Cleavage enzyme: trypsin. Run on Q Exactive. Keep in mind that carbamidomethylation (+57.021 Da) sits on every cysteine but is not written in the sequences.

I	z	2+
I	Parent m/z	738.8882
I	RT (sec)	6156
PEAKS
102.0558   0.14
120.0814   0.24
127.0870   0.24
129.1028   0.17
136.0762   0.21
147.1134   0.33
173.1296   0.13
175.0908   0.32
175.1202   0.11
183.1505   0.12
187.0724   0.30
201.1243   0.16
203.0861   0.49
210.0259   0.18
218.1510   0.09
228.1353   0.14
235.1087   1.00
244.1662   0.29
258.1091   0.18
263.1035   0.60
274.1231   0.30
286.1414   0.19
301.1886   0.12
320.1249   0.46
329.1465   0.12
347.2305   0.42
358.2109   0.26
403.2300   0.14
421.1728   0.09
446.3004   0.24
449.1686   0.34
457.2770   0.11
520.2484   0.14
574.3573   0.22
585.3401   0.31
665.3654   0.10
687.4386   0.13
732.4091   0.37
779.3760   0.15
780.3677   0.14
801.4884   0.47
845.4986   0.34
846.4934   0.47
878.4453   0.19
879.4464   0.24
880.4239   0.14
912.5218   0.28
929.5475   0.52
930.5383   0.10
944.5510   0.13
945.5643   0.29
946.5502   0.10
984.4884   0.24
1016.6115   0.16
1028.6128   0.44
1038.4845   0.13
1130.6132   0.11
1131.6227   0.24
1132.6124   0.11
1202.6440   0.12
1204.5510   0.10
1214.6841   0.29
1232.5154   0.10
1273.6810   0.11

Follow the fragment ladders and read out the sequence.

The neutral mass is 1475.762 Da for the 2+ precursor at m/z 738.8882.

Start at 19.018 (water plus a proton) and follow the y series from the C-terminus:
y1 147.1134: +128.0956 = K
y3 347.2305: +200.1171 = a gap, perhaps L/I + S, or T + V
y4 446.3004: +99.0699 = V
y5 574.3573: +128.0569 = Q
y6 687.4386: +113.0813 = L/I
y7 801.4884: +114.0498 = N
y8 929.5475: +128.0591 = Q
y9 1028.6128: +99.0653 = V
y 1214.6841: +186.0713 = a gap, perhaps W, or A + D, or E + G
Final y -> MH+: 262.09 = a gap, perhaps D + F, or M + M

Reading the b ions from the N-terminus, with a proton (1.007) as the start:
b2 263.1035: +262.0962 = a gap, perhaps D + F, or M + M
b3 320.1249: +57.0214 = G
b4 449.1686: +129.0437 = E

What the steps support is <262.0962>GEVQNLQV<200.1171>K; they leave the rest open. L = Leu or Ile.

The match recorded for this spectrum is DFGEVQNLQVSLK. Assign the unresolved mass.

- DF: calculated 262.095, observed 262.0962
- SL: calculated 200.116, observed 200.1171
The peptide's calculated mass is 1475.762 Da.

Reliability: 99%
Labelled peaks: 147.11 -> y1, 347.23 -> y3, 446.30 -> y4, 574.36 -> y5, 687.44 -> y6, 801.49 -> y7, 929.55 -> y8, 1028.61 -> y9, 1214.68 -> y11, 263.10 -> b2, 320.12 -> b3, 449.17 -> b4, 129.10 -> y1-H2O, 912.52 -> y8-NH3, 235.11 -> a2, 421.17 -> a4, 286.14 -> int. GEV, 102.06 -> imm. E, 120.08 -> imm. F
Likely interfering peptide: AMAADAVLFGAVGGPK, charge 2, m/z 737.89; its peaks: 203.09 -> b2, 244.17 -> y2, 274.12 -> b3, 301.19 -> y3, 358.21 -> y4, 457.28 -> y5, 585.34 -> y7, 732.41 -> y8